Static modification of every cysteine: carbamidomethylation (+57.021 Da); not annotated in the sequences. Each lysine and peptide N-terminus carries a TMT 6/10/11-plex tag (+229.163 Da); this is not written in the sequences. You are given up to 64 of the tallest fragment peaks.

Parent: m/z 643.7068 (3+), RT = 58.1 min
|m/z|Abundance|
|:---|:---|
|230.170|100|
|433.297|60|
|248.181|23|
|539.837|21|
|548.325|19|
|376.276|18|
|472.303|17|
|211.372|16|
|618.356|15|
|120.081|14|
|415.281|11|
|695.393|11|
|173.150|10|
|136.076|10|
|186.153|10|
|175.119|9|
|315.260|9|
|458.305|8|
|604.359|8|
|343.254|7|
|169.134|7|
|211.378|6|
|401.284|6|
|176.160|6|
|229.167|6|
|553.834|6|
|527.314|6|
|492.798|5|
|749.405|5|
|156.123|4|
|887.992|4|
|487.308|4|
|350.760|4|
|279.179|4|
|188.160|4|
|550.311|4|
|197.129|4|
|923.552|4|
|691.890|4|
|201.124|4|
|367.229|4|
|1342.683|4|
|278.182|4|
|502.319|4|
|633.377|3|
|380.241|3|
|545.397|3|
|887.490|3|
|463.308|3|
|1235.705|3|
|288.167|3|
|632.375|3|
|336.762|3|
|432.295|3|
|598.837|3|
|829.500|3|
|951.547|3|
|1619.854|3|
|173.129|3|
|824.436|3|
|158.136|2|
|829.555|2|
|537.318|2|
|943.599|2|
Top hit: IKENYEFNGK (very high, 99%)
Elemental formula: C80[13C]12H144N17[15N]3O24
Mass error: +0.5 ppm
Intensity explained: 50%
Bond coverage: 9 of 9
Source protein: Long-chain fatty acid transport protein 2 (Slc27a2, O35488)
Measured neutral mass: 1928.099 Da
Marked peaks: 120.081 (imm F), 136.076 (imm Y), 230.170 (whole tag), 315.260 (a1), 343.254 (b1), 350.760 (b2^2), 376.276 (y1), 415.281 (b3^2), 433.297 (y2), 472.303 (b4^2), 553.834 (b5^2), 618.356 (b6^2), 691.890 (b7^2), 829.555 (b3), 943.599 (b4), 1235.705 (b6)

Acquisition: Sample: Mus musculus. Recorded for this sample: material: liver. Protease used: trypsin. The peptides were measured on Q Exactive HF.